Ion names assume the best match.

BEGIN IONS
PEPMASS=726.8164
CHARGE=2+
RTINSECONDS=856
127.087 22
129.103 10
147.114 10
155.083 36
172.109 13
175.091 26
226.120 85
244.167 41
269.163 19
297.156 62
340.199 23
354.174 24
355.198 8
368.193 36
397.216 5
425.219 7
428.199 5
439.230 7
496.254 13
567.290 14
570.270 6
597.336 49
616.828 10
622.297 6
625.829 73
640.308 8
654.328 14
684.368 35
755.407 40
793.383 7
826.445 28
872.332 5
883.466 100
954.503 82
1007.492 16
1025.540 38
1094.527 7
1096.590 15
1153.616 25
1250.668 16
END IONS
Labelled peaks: y1 at 147.114; y8 at 793.383; y11 at 1094.527; y1-H2O at 129.103
Call: NDETEAGPQLGGDK + a sodium ion in place of a proton (+21.982 Da) (site open)
P(correct): 30%
Close rivals: another sequence or form 70%

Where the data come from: This sample is of Saccharomyces cerevisiae origin. Conditions of this sample: material: mitochondria; genotype: fmp40 deletion; method: Orbitrap Exploris 480, DDA positive mode. For digestion, trypsin was used. Fragmented by HCD.